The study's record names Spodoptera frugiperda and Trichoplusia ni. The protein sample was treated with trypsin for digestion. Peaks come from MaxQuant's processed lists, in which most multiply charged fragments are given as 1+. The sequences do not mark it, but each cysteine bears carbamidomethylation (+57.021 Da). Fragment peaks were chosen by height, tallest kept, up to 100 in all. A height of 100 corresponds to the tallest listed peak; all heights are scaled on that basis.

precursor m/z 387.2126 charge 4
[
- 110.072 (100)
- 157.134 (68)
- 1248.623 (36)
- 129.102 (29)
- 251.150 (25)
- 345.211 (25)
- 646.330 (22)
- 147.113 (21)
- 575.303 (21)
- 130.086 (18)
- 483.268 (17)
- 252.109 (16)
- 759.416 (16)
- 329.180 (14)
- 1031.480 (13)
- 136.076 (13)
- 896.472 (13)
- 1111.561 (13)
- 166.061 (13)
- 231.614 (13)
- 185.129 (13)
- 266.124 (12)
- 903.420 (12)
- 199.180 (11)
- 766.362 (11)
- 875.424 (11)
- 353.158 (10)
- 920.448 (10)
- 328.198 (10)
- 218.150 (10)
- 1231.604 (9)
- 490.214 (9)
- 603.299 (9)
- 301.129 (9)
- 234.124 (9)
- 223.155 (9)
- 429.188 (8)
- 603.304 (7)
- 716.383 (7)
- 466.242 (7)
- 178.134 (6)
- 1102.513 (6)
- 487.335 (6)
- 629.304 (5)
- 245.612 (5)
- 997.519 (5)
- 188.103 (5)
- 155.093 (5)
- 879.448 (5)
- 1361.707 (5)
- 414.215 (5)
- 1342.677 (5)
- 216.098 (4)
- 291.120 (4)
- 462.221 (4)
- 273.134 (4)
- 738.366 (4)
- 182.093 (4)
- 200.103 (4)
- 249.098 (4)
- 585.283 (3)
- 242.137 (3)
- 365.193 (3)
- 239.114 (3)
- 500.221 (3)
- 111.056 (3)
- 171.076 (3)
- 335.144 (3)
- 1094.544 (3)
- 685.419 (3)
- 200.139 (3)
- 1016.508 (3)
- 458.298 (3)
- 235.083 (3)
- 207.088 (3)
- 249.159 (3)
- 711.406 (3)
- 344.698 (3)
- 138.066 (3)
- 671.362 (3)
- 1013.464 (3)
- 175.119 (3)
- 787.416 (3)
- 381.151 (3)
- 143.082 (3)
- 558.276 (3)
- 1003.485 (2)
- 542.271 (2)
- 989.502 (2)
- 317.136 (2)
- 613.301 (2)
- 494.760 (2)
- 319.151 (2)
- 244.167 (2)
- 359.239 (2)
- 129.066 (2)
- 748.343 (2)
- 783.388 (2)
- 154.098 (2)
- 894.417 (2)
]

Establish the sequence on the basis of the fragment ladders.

The precursor is at m/z 387.2126, its charge is 4+, and its neutral mass is 1544.821 Da.

For the y series, read from the C-terminus and start from water plus a proton (19.018):
y1 147.113: +128.095 = K
y2 218.150: +71.037 = A
y4 483.268: +265.118 = a mass that would fit H + Q
y5 646.330: +163.062 = Y
y6 759.416: +113.086 = L/I
y7 896.472: +137.056 = H
y8 997.519: +101.047 = T
y9 1111.561: +114.042 = N
y10 1248.623: +137.062 = H
y11 1361.707: +113.084 = L/I
How far from the last y ion to MH+? 184.12 = a mass that would fit A + L/I

b series, reading in from the N-terminus, initial value a proton (1.007):
b2 185.129: +184.122 = a mass that would fit A + L/I
b 787.416: +602.287 = a gap (residues unknown)

Sequence with mass gaps: <gap 184.122>LHNTHLY<gap 265.118>AK. L stands for leucine or isoleucine, which have the same mass.

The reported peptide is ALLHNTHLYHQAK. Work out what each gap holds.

- AL: calculated 184.121, observed 184.122
- HQ: calculated 265.117, observed 265.118
Whole peptide: calculated 1544.821 Da, measured 1544.821.

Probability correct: 99%
Explained peaks: imm H 110.072; y1-H2O 129.102; y1-NH3 130.086; imm Y 136.076; y1 147.113; a2 157.134; b2 185.129; internal-NT-CO 188.103; internal-QA 200.103; y2-H2O 200.139; internal-NT 216.098; y2 218.150; internal-LH-CO 223.155; internal-TH 239.114; y4 2+ 242.137; internal-LH 251.150; internal-HN 252.109; internal-HQ 266.124; internal-YH-CO 273.134; internal-YH 301.129; y3-H2O 328.198; y3-NH3 329.180; internal-HNT-H2O 335.144; internal-HNT 353.158; internal-LHN 365.193; internal-HLY 414.215; internal-YHQ 429.188; y4-NH3 466.242; y4 483.268; internal-HNTH 490.214; internal-YHQA 500.221; internal-LYHQ 542.271; y5-NH3 629.304; y5 646.330; y6 759.416; b7 787.416; y7-NH3 879.448; y7 896.472; y8 997.519; y9-NH3 1094.544; y9 1111.561; y10-NH3 1231.604; y10 1248.623; y11 1361.707